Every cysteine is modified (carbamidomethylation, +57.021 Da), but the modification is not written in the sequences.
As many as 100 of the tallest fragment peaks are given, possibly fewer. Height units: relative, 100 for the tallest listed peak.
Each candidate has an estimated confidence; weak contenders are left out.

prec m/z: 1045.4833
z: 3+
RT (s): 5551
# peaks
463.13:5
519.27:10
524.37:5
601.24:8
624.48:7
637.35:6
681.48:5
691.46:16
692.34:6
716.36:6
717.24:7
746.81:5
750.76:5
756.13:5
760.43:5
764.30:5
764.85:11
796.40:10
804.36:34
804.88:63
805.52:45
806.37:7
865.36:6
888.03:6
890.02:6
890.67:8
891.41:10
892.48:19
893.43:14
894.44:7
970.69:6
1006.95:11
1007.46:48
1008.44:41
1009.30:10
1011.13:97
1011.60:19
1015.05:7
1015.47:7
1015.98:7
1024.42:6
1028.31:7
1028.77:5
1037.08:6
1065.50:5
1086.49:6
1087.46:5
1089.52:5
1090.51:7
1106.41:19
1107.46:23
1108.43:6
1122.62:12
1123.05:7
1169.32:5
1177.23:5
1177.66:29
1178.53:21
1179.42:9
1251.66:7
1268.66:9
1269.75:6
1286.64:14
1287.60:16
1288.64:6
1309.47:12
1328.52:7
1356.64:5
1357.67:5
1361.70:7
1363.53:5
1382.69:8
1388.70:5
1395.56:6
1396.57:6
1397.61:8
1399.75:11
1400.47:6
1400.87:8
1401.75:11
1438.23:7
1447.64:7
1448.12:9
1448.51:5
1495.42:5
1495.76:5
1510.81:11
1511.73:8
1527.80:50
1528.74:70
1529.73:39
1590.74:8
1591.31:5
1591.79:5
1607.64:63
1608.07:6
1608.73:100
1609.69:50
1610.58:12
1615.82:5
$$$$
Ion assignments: 519.27 y5; 691.46 y7; 805.52 y8; 892.48 y9; 1007.46 y10; 1106.41 y11; 1177.66 y12; 1395.56 y14; 1607.64 y16; 804.36 y16 2+; 524.37 b5; 637.35 b6; 1527.80 b14; 764.85 b14 2+; 1015.05 b19 2+; 1089.52 y11-NH3; 1510.81 y15 or b14-NH3; 692.34 y7 M+1; 806.37 y8 M+1; 1178.53 y12 M+1; 1396.57 y14 M+1
Hits:
- LKPGQLLDTDMDTVPDSMAVDSNGDGTVDK (prob. 0.99)
Formula: C129H212N34O52S2; Calculated mass: 3133.4431 Da; Precursor mass error: -4.8 ppm; Explained intensity: 30%; Cleavages seen: 11 of 29; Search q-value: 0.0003; From protein: fructose-bisphosphatase (AB1Y20_004651, A0AB34IX64); Protein's organism: Prymnesium parvum; Neutral mass: 3133.428 Da

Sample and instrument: The sample is from Prymnesium parvum. Conditions of this sample: strain: 12B1; material: lyophilized cell pellet; extract: tryptic peptides (urea/SDS lysate). Digestion of the proteins employed trypsin. MS/MS on Orbitrap Fusion, fragmentation by CID. MS2 resolution: low (0.5 m/z tolerance).